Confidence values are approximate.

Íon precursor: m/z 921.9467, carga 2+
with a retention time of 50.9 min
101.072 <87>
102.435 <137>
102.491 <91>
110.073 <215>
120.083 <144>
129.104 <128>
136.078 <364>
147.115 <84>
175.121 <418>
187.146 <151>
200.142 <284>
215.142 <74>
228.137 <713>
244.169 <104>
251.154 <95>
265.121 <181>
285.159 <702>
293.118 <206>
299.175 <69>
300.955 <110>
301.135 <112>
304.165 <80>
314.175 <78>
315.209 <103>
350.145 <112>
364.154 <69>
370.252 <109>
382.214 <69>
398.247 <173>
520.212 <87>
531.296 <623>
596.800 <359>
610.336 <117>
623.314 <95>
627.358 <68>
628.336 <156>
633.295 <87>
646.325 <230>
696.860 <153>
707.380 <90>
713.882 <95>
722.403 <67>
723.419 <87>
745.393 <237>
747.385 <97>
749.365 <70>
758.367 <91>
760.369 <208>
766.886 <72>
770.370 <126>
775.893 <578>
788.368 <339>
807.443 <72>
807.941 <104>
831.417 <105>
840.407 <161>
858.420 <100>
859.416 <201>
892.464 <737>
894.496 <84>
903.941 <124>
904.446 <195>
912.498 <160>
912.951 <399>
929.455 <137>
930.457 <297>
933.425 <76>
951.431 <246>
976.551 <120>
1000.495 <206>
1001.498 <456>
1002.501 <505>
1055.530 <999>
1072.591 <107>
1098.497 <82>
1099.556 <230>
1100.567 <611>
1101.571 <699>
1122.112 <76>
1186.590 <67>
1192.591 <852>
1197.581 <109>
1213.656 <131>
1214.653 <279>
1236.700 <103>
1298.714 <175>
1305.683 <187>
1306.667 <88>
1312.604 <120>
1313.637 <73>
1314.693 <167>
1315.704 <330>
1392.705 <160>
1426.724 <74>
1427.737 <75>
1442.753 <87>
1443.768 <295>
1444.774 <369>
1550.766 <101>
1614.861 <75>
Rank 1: YEGTSLHYFVDNLER (0.99)
Mods: none
Formula: C83H119N21O27
Precursor error: +11.1 ppm
Protein's organism: Carnobacterium maltaromaticum
Residues the ladder does not order: Y1-E2, N12-L13
Fragment assignments:
H immonium 110.07
F immonium 120.08
Y immonium 136.08
y1 175.12
int. NL-CO 200.14
int. NL 228.14
int. LH 251.15
a2 265.12
b2 293.12
int. HY 301.14
y2 304.17
b5-H2O 520.21
y4 531.30
y9(2+) 596.80
b6-H2O 633.30
y5 646.33
y11(2+) 696.86
y6 745.39
y12(2+) 747.39
a7 760.37
y13-H2O(2+) 766.89
b13(2+) 770.37
y13(2+) 775.89
b7 788.37
y14-H2O(2+) 831.42
y7 892.46
prec-H2O(2+) 912.95
b8-H2O 933.43
b8 951.43
y8 1055.53
b9 1098.50
y9 1192.59
b10 1197.58
y10 1305.68
b11 1312.60
y11 1392.71
y13 1550.77

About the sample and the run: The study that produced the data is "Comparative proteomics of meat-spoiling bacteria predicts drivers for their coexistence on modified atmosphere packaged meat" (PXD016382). Sample conditions: material: bacterial cells; medium: meat simulation medium; time: exponential growth phase. Peptides were produced with trypsin as the protease. Instrument and fragmentation method: Q Exactive HF-X, HCD.